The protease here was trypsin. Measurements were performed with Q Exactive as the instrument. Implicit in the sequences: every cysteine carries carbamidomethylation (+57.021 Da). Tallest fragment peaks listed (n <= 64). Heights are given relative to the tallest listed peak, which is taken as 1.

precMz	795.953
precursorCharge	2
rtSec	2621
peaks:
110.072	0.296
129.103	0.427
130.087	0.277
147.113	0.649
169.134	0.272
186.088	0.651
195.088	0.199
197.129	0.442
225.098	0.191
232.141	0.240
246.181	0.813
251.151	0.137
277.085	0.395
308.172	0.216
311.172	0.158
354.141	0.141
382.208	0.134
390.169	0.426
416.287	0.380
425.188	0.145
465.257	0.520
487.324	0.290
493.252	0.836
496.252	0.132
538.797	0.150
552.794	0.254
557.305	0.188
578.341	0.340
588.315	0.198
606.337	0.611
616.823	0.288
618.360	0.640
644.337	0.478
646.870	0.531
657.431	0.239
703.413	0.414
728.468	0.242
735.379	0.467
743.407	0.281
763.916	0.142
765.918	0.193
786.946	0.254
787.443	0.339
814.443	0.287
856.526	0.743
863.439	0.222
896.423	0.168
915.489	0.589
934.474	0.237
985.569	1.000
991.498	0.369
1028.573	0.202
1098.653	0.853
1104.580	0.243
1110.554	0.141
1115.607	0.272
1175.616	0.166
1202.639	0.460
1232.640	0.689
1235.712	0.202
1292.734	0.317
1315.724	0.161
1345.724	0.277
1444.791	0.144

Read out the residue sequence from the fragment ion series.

Since the precursor at m/z 795.953 has charge 2+, its neutral mass is 1589.891 Da.

y-ion ladder, read starting at the C-terminus, from H2O plus a proton (19.018):
y1 147.113: +128.095 = K
y2 246.181: +99.068 = V
y4 416.287: +170.106 = a mass that would fit A + V, or G + L/I
y5 487.324: +71.037 = A
y7 657.431: +170.107 = a mass that would fit A + V, or G + L/I
y8 728.468: +71.037 = A
y ion 856.526: +128.058 = a mass that would fit Q, or A + G
y ion 985.569: +129.043 = E
y ion 1098.653: +113.084 = L/I
y ion 1235.712: +137.059 = H
y ion 1292.734: +57.022 = G
Gap from the last y ion to MH+: 298.16 = a stretch of undetermined residues

The b series is read from the N-terminus and starts from a proton (1.007):
b2 186.088: +185.081 = a mass that would fit A + N, or G + Q
b ion 493.252: +307.164 = a stretch of undetermined residues
b ion 606.337: +113.085 = L/I
b ion 735.379: +129.042 = E
b ion 863.439: +128.060 = a mass that would fit Q, or A + G
b ion 934.474: +71.035 = A
b ion 991.498: +57.024 = G
b ion 1104.580: +113.082 = L/I
b ion 1175.616: +71.036 = A
b ion 1232.640: +57.024 = G
b ion 1345.724: +113.084 = L/I
b ion 1444.791: +99.067 = V
From the final b ion to the whole peptide (MH+ minus water): 128.10 = K

The complement of y 1292.734 lies 113.08 from b 186.088: L/I

These singly charged ions give only part of the sequence: [gap 185.081]LGHLE[gap 128.060]AGLAGLVK. Mass does not tell L from I, so L stands for either.

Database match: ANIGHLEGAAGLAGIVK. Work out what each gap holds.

185.081: AN, 185.080 by calculation
128.060: GA, 128.059 by calculation
The peptide's calculated mass is 1589.889 Da.

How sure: high, 99%
Ion assignments:
| m/z | ion |
|---|---|
| 147.113 | y1 |
| 246.181 | y2 |
| 416.287 | y4 |
| 487.324 | y5 |
| 657.431 | y7 |
| 728.468 | y8 |
| 856.526 | y10 |
| 985.569 | y11 |
| 1098.653 | y12 |
| 1235.712 | y13 |
| 618.360 | y13(2+) |
| 1292.734 | y14 |
| 646.870 | y14(2+) |
| 703.413 | y15(2+) |
| 186.088 | b2 |
| 493.252 | b5 |
| 606.337 | b6 |
| 735.379 | b7 |
| 863.439 | b9 |
| 934.474 | b10 |
| 991.498 | b11 |
| 496.252 | b11(2+) |
| 1104.580 | b12 |
| 552.794 | b12(2+) |
| 1175.616 | b13 |
| 588.315 | b13(2+) |
| 1232.640 | b14 |
| 616.823 | b14(2+) |
| 1345.724 | b15 |
| 1444.791 | b16 |
| 129.103 | y1-H2O |
| 130.087 | y1-NH3 |
| 465.257 | a5 |
| 578.341 | a6 |
| 786.946 | precursor-H2O(2+) |
| 787.443 | precursor-NH3(2+) |
| 195.088 | int(GH) |
| 251.151 | int(HL) |
| 308.172 | int(IGH) |
| 110.072 | H immonium |